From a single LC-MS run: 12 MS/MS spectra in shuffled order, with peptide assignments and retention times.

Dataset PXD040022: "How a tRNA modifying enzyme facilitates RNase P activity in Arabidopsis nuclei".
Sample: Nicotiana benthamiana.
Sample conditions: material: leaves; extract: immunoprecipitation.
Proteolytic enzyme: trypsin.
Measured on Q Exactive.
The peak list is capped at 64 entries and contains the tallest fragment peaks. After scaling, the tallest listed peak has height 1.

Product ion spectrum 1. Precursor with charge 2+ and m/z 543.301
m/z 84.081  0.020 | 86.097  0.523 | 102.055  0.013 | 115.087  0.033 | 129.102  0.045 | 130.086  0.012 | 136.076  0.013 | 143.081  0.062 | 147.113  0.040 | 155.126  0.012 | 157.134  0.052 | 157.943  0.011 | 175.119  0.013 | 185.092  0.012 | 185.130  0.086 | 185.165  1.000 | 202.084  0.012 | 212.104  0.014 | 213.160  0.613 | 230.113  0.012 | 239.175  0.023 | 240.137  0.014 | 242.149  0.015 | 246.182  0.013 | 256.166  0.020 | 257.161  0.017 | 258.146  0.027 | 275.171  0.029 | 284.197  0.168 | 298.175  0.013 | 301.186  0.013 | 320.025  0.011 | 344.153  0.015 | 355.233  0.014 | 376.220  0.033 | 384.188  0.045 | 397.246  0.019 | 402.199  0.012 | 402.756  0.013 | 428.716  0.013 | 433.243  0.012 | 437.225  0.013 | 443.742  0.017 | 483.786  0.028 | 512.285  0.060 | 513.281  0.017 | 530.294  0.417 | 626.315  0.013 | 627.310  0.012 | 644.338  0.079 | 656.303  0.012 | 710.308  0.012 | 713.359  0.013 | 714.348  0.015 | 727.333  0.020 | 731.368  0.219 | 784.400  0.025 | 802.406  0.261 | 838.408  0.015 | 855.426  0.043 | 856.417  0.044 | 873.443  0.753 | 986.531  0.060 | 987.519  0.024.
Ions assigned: 147.113: y1 +K, 275.171: y2 +Q, 376.220: y3 +T, 433.243: y4 +G, 530.294: y5 +P, 644.338: y6 +N, 731.368: y7 +S, 802.406: y8 +A, 873.443: y9 +A, 437.225: y9^2, 986.531: y10 +L, 213.160: b2 +VL, 284.197: b3 +A, 355.233: b4 +A, 129.102: y1-H2O, 130.086: y1-NH3, 257.161: y2-H2O, 258.146: y2-NH3, 512.285: y5-H2O, 627.310: y6-NH3, 713.359: y7-H2O, 714.348: y7-NH3, 784.400: y8-H2O, 855.426: y9-H2O, 856.417: y9-NH3, 428.716: y9-NH3^2, 185.165: a2, 115.087: AA-CO internal, 143.081: AA internal, 157.134: LA-CO internal, 185.130: LA internal, 202.084: SN internal, 212.104: NP internal, 230.113: TQ internal, 256.166: LAA internal, 384.188: PGTQ internal, 84.081: immonium K-NH3, 86.097: immonium L/I
Match: VLAASNPGTQK
Confidence: near certain
Retention time: 31.0 min

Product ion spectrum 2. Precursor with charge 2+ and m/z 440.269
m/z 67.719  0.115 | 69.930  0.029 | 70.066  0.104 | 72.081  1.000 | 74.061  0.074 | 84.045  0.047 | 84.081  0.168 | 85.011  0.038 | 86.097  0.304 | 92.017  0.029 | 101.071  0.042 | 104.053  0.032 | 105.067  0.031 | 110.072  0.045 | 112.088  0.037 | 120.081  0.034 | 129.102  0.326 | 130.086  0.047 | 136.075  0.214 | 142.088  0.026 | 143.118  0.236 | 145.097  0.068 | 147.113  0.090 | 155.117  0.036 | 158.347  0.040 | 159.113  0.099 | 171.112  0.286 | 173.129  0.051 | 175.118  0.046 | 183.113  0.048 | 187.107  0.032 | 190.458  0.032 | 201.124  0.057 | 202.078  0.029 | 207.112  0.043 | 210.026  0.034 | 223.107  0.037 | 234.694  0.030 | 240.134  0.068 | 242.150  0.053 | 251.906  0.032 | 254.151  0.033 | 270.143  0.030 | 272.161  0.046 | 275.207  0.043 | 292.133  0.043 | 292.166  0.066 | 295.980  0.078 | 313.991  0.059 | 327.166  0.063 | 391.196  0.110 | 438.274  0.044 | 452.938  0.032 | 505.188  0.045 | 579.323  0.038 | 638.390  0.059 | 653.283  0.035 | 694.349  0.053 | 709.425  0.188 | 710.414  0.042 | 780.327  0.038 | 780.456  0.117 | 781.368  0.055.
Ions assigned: 147.113: y1 +K, 275.207: y2 +K, 438.274: y3 +Y, 638.390: y5 +SI, 709.425: y6 +A, 780.456: y7 +A, 171.112: b2 +VA, 242.150: b3 +A, 129.102: y1-H2O, 130.086: y1-NH3, 143.118: a2, 173.129: SI-CO internal, 183.113: SI-H2O internal, 201.124: SI internal, 254.151: ASI-H2O internal, 272.161: ASI internal, 292.166: YK internal, 72.081: immonium V, 84.081: immonium K-NH3, 86.097: immonium L/I, 136.075: immonium Y
Match: VAASIYKK
Confidence: near certain
Retention time: 31.0 min

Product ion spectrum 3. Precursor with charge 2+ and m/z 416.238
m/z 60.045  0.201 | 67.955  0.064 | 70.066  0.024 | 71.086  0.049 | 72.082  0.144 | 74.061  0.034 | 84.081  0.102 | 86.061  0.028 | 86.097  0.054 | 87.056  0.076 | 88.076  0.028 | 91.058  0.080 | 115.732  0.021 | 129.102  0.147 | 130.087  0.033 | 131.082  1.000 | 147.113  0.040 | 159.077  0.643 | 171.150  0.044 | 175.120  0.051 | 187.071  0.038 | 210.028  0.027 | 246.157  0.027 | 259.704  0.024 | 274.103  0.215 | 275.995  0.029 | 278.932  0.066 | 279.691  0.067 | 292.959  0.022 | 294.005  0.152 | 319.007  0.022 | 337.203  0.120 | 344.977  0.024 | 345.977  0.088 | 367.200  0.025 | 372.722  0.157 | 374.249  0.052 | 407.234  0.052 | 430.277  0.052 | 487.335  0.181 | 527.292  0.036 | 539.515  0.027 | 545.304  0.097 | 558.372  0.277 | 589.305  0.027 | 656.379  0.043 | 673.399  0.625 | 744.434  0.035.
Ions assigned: 147.113: y1 +K, 374.249: y3 +RA, 487.335: y4 +L, 558.372: y5 +A, 279.691: y5^2, 673.399: y6 +D, 337.203: y6^2, 744.434: y7 +A, 372.722: y7^2, 159.077: b2 +SA, 274.103: b3 +D, 129.102: y1-H2O, 130.087: y1-NH3, 656.379: y6-NH3, 60.045: a1, 131.082: a2, 407.234: prec-H2O^2, 187.071: AD internal, 84.081: immonium K-NH3, 86.097: immonium L/I
Match: SADALRAK
Confidence: near certain
Retention time: 15.9 min

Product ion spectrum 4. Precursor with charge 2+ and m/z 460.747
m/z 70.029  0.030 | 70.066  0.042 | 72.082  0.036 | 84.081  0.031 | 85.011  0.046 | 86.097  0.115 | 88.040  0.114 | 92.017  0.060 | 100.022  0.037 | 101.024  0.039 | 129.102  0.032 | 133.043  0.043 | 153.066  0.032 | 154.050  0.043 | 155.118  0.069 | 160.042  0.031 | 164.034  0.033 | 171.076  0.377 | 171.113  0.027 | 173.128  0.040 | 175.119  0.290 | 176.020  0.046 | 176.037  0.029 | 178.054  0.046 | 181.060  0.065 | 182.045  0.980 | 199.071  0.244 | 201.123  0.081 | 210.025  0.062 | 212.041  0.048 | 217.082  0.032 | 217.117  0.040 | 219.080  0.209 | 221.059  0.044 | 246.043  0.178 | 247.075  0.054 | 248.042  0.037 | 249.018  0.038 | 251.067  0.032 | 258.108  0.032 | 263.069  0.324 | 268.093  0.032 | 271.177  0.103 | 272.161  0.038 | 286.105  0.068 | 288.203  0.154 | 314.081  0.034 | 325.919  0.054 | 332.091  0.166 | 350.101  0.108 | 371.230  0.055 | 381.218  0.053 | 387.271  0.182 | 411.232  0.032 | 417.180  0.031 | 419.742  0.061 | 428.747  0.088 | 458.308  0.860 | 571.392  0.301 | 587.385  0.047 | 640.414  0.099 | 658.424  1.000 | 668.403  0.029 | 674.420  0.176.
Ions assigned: 175.119: y1 +R, 288.203: y2 +L, 387.271: y3 +V, 458.308: y4 +A, 571.392: y5 +I, 658.424: y6 +S, 263.069: b2 +DM[Oxidation], 350.101: b3 +S, 271.177: y2-NH3, 640.414: y6-H2O, 199.071: b2-CH4SO, 286.105: b3-CH4SO, 332.091: b3-H2O, 88.040: a1, 428.747: prec-CH4SO^2, 171.113: AV internal, 173.128: SI-CO internal, 201.123: SI internal, 272.161: SIA internal, 371.230: SIAV internal, 72.082: immonium V, 86.097: immonium L/I
Match: DM[Oxidation]SIAVLR
Confidence: near certain
Retention time: 72.8 min

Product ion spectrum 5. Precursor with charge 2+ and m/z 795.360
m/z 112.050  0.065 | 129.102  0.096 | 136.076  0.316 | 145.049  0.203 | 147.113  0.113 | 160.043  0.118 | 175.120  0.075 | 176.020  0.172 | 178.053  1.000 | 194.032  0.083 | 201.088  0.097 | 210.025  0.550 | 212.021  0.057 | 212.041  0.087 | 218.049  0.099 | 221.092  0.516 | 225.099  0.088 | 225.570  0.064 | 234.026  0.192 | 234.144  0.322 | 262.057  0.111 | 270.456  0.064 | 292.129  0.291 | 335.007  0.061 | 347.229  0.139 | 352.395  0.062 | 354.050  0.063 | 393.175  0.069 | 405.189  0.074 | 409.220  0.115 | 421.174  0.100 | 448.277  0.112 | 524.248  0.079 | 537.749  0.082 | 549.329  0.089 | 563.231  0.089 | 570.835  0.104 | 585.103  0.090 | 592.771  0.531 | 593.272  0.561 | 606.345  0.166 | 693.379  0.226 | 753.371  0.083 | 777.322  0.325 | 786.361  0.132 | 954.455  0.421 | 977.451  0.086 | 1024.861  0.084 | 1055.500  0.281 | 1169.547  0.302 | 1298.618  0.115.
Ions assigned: 147.113: y1 +K, 234.144: y2 +S, 347.229: y3 +L, 448.277: y4 +T, 549.329: y5 +T, 606.345: y6 +G, 693.379: y7 +S, 954.455: y9 +C[Carbamidomethyl]T, 1055.500: y10 +T, 1169.547: y11 +N, 221.092: b2 +YG, 292.129: b3 +A, 421.174: b4 +E, 129.102: y1-H2O, 393.175: a4, 786.361: prec-H2O^2, 136.076: immonium Y
Match: YGAENTC[Carbamidomethyl]TSGTTLSK
Confidence: near certain
Retention time: 51.3 min

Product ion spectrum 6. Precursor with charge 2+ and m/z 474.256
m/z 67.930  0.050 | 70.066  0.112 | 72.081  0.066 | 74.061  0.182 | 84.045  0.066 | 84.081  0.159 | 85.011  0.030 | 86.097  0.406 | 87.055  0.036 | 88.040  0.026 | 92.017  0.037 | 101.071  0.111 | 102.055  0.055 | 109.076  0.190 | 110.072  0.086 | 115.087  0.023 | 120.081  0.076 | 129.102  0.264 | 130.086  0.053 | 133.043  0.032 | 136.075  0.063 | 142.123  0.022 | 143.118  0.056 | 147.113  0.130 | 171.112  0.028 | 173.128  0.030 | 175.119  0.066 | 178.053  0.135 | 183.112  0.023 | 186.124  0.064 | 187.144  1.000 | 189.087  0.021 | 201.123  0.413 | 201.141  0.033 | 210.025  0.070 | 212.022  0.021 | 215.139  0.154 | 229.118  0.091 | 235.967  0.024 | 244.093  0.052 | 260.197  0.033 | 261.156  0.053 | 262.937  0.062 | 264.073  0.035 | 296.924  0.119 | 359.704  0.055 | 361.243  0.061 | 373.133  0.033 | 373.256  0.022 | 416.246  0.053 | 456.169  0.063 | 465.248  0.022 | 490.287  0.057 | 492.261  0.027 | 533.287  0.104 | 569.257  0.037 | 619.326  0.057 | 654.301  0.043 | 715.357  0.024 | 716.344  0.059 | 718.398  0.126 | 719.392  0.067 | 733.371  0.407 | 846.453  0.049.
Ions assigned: 147.113: y1 +K, 260.197: y2 +I, 361.243: y3 +T, 490.287: y4 +E, 619.326: y5 +E, 733.371: y6 +N, 846.453: y7 +L, 215.139: b2 +TL, 129.102: y1-H2O, 130.086: y1-NH3, 715.357: y6-H2O, 716.344: y6-NH3, 569.257: b5-H2O, 74.061: a1, 187.144: a2, 465.248: prec-H2O^2, 244.093: NE internal, 373.133: NEE internal, 84.045: immonium E-H2O, 84.081: immonium K-NH3, 86.097: immonium L/I, 87.055: immonium N, 102.055: immonium E
Match: TLNEETIK
Confidence: near certain
Retention time: 44.0 min

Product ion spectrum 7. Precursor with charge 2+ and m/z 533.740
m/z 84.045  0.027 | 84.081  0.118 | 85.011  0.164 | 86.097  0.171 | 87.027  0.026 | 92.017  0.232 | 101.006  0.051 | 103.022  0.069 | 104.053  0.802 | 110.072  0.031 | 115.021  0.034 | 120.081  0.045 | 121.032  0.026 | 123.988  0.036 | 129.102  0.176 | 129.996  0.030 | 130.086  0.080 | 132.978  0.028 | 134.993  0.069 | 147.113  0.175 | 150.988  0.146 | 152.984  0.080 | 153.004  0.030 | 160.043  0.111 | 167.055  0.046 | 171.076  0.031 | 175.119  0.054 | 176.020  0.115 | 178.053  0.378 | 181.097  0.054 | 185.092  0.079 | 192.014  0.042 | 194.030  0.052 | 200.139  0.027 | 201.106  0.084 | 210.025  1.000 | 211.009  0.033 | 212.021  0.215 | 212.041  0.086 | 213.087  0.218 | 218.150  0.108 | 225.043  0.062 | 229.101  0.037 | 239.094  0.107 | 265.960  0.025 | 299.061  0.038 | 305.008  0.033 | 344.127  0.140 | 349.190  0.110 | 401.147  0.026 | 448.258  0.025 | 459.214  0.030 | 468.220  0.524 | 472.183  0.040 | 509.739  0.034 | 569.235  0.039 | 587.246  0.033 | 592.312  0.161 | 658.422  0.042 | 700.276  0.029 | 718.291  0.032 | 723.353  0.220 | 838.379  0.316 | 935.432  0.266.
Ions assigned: 147.113: y1 +K, 218.150: y2 +A, 349.190: y3 +M, 448.258: y4 +V, 592.312: y6 +GS, 723.353: y7 +M, 838.379: y8 +D, 935.432: y9 +P, 468.220: y9^2, 229.101: b2 +MP, 344.127: b3 +D, 718.291: b7, 129.102: y1-H2O, 130.086: y1-NH3, 200.139: y2-H2O, 459.214: y9-H2O^2, 700.276: b7-H2O, 201.106: a2, 185.092: PD-CO internal, 213.087: PD internal, 401.147: PDMG internal, 587.246: PDMGSV internal, 84.081: immonium K-NH3, 104.053: immonium M
Match: MPDMGSVMAK
Confidence: near certain
Retention time: 83.8 min

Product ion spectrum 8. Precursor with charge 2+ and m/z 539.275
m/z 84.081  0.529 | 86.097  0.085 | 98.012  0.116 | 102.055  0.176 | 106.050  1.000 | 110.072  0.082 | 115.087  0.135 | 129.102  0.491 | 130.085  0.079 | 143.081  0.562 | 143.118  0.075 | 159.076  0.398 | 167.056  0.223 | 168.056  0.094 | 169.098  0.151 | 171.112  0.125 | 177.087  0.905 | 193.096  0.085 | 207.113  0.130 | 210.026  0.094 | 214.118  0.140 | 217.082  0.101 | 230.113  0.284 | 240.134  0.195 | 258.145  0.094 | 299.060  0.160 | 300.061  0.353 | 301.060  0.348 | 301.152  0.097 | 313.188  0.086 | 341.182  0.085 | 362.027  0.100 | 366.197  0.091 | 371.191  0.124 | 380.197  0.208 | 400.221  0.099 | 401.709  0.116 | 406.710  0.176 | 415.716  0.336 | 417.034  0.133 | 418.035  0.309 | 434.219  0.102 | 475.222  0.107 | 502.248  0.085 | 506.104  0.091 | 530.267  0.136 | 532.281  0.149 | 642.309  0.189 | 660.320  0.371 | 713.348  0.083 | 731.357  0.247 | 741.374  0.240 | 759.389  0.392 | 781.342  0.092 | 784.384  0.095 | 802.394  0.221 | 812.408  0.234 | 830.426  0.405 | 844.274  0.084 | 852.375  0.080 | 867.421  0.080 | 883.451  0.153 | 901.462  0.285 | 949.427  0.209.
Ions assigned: 106.050: y1 +S, 177.087: y2 +A, 258.145: b2 +EK, 660.320: b6, 759.389: b7 +V, 380.197: b7^2, 830.426: b8 +A, 415.716: b8^2, 901.462: b9 +A, 159.076: y2-H2O, 230.113: y3-H2O, 301.152: y4-H2O, 400.221: y5-H2O, 802.394: y9-H2O, 240.134: b2-H2O, 341.182: b3-H2O, 642.309: b6-H2O, 741.374: b7-H2O, 371.191: b7-H2O^2, 812.408: b8-H2O, 406.710: b8-H2O^2, 883.451: b9-H2O, 102.055: a1, 530.267: prec-H2O^2, 115.087: AA-CO internal, 143.081: AA internal, 143.118: AV-CO internal, 171.112: AV internal, 214.118: AAA internal, 313.188: AVAA internal, 84.081: immonium K-NH3
Match: EKTTEAVAAAS
Confidence: near certain
Retention time: 30.9 min

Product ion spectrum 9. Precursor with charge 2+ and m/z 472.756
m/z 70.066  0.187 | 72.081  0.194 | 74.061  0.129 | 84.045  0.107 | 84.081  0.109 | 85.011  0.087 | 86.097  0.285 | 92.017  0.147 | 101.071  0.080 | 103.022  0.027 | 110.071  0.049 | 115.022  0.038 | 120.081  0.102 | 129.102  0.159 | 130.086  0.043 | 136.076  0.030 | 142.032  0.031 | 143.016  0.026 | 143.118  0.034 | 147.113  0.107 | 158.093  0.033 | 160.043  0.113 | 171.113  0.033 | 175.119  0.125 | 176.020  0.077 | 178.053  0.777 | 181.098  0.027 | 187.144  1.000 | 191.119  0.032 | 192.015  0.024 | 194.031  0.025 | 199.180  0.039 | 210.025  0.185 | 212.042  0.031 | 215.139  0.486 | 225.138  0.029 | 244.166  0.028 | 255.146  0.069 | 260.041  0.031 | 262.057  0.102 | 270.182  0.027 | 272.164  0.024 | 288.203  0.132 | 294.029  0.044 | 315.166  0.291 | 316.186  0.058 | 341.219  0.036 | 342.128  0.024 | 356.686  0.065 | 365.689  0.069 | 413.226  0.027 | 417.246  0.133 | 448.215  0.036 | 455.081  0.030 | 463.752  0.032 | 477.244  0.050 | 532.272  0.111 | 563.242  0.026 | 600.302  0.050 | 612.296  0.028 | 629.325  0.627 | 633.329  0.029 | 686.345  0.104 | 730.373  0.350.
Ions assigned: 175.119: y1 +R, 288.203: y2 +L, 417.246: y3 +E, 532.272: y4 +D, 629.325: y5 +P, 315.166: y5^2, 730.373: y6 +T, 365.689: y6^2, 215.139: b2 +TL, 316.186: b3 +T, 158.093: y1-NH3, 612.296: y5-NH3, 356.686: y6-H2O^2, 413.226: y7-H2O^2, 74.061: a1, 187.144: a2, 463.752: prec-H2O^2, 342.128: PDE internal, 70.066: immonium P, 84.045: immonium E-H2O, 86.097: immonium L/I
Match: TLTPDELR
Confidence: near certain
Retention time: 66.4 min

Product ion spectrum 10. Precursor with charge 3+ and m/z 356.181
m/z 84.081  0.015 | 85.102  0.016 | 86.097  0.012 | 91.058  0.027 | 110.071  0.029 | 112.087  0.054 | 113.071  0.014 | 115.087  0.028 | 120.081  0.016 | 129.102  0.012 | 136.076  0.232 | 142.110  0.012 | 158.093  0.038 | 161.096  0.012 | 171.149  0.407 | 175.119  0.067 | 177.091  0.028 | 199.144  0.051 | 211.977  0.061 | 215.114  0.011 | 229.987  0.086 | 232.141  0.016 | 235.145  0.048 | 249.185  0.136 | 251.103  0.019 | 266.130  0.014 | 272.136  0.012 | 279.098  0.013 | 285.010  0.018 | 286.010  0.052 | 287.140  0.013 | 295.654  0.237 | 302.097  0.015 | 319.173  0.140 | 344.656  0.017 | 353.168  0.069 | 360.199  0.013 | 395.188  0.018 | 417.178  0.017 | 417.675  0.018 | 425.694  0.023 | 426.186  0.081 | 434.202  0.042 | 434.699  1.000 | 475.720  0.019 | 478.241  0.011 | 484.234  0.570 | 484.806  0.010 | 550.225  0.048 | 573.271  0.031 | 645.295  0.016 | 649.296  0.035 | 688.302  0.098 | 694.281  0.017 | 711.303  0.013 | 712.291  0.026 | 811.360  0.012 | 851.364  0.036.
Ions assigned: 175.119: y1 +R, 232.141: y2 +G, 319.173: y3 +S, 434.202: y4 +D, 295.654: y5^2 +R, 353.168: y6^2 +D, 434.699: y7^2 +Y, 484.234: y8^2 +V, 199.144: b2 +VV, 158.093: y1-NH3, 215.114: y2-NH3, 417.178: y4-NH3, 573.271: y5-NH3, 287.140: y5-NH3^2, 688.302: y6-NH3, 344.656: y6-NH3^2, 851.364: y7-NH3, 425.694: y7-H2O^2, 426.186: y7-NH3^2, 475.720: y8-NH3^2, 171.149: a2, 251.103: YD-CO internal, 272.136: DR internal, 279.098: YD internal, 550.225: YDRD internal, 112.087: immonium R-NH3, 136.076: immonium Y
Match: VVYDRDSGR
Confidence: near certain
Retention time: 24.8 min

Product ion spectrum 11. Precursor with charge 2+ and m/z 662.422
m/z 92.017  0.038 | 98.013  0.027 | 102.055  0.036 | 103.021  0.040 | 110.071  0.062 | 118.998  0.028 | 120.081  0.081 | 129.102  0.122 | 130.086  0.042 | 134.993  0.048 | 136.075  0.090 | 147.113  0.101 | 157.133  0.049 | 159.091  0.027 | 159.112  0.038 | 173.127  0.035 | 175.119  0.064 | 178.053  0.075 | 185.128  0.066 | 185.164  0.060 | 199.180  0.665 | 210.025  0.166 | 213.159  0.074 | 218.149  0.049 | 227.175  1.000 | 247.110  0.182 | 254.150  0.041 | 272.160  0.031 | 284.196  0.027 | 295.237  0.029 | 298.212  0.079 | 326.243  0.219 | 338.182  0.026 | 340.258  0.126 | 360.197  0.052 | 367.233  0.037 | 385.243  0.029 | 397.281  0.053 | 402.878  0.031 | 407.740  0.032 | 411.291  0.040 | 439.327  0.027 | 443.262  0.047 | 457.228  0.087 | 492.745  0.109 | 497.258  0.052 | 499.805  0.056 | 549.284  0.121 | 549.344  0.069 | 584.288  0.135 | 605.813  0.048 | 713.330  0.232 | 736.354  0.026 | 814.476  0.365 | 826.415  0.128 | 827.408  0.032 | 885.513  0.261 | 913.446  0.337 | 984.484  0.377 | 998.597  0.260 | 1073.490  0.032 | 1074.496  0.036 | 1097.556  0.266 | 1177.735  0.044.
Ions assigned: 147.113: y1 +K, 218.149: y2 +A, 814.476: y7, 407.740: y7^2, 885.513: y8 +A, 443.262: y8^2, 998.597: y9 +L, 499.805: y9^2, 227.175: b2 +IL, 326.243: b3 +V, 439.327: b4 +L, 1177.735: b11, 129.102: y1-H2O, 130.086: y1-NH3, 199.180: a2, 157.133: LA-CO internal, 185.128: LA internal, 185.164: LV-CO internal, 213.159: LV internal, 284.196: VLA internal, 397.281: LVLA internal, 102.055: immonium E
Match: ILVLAPTRELAK
Confidence: near certain
Apparently also in the isolation window: ILLASIESHANR/2 at m/z 662.37, with 175.119: y1, 340.258: b3, 360.197: y3, 497.258: y4, 584.288: y5, 713.330: y6, 826.415: y7, 913.446: y8, 984.484: y9
Retention time: 135.3 min

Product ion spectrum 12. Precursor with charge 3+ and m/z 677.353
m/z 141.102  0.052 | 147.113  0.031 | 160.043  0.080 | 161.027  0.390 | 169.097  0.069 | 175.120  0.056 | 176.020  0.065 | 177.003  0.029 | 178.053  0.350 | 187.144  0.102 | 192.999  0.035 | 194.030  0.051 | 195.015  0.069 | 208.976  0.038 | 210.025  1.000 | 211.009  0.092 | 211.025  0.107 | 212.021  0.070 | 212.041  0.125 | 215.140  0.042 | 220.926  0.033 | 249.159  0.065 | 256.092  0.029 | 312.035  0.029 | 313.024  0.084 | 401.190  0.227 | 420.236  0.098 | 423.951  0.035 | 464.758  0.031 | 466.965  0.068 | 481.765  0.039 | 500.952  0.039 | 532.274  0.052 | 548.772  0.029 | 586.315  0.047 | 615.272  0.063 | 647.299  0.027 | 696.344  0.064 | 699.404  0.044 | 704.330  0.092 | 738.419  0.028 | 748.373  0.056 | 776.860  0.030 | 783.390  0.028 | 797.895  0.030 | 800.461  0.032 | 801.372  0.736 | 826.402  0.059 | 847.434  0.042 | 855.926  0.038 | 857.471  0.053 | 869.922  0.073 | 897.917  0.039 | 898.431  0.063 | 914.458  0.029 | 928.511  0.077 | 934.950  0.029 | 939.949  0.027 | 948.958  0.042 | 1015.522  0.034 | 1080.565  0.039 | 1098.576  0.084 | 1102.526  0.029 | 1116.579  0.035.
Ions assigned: 175.120: y1 +R, 532.274: y4 +EVE, 647.299: y5 +D, 704.330: y6 +G, 801.372: y7 +P, 401.190: y7^2, 914.458: y8 +L, 1102.526: y10 +ST, 586.315: b5, 699.404: b6 +I, 800.461: b7 +T, 857.471: b8 +G, 928.511: b9 +A, 464.758: b9^2, 1116.579: b11 +ST, 420.236: b8-H2O^2, 1098.576: b11-H2O, 1015.522: prec^2
Match: KQDITITGASTLPGDEVER
Confidence: near certain
Retention time: 110.5 min